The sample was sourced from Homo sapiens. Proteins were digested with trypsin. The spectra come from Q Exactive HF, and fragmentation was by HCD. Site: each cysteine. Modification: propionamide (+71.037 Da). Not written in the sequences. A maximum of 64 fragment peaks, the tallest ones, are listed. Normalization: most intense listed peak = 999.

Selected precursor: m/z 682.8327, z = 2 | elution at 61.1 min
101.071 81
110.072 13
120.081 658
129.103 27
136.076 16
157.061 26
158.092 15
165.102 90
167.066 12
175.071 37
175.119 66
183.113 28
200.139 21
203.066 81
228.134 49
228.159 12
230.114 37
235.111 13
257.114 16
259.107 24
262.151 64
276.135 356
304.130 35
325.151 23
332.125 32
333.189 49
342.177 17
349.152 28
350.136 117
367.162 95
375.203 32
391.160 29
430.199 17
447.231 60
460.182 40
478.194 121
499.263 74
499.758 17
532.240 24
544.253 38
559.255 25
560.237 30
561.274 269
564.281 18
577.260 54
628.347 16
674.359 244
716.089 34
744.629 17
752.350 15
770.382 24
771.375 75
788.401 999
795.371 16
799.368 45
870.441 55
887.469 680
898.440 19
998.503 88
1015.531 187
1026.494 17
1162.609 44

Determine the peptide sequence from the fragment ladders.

With m/z 682.8327 and charge 2+, the precursor has a neutral mass of 1363.651 Da.

y series from the C-terminal end, starting value H2O + H+ (19.018):
y1 175.119: +156.101 = R
y2 262.151: +87.032 = S
y3 333.189: +71.038 = A
y4 447.231: +114.042 = N
y5 561.274: +114.043 = N
y6 674.359: +113.085 = L/I
y7 788.401: +114.042 = N
y8 887.469: +99.068 = V
y9 1015.531: +128.062 = Q
From the last y ion up to MH+: 349.13 = a gap (could be W + Y, in either order)

b-ion series, N-terminus onward, starting at 1.007 (a proton):
b2 203.066: +202.059 = a gap (could be A + M, or D + S, in either order)
b3 350.136: +147.070 = F
b4 478.194: +128.058 = Q
b5 577.260: +99.066 = V

That gives [gap 202.059]FQVNLNNASR; these steps do not settle the rest. Leu and Ile weigh the same, so both are written L.

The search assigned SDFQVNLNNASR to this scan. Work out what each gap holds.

SD accounts for the 202.059 gap (calc. 202.059).
Calculated mass 1363.648 Da; observed 1363.651 Da.

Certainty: 99%
Fragment matches: imm(Q) 101.071; imm(F) 120.081; y1-17 158.092; a2 175.071; y1 175.119; internal QV-28 200.139; b2 203.066; internal QV 228.134; y2 262.151; internal FQ 276.135; b3-18 332.125; y3 333.189; internal QVN 342.177; b3 350.136; internal FQV 375.203; internal DFQ 391.160; y4 447.231; b4-18 460.182; b4 478.194; y9-18^2+ 499.263; y9-17^2+ 499.758; y5-17 544.253; b5-18 559.255; b5-17 560.237; y5 561.274; b5 577.260; y6 674.359; y7-17 771.375; y7 788.401; y8-17 870.441; y8 887.469; y9-17 998.503; y9 1015.531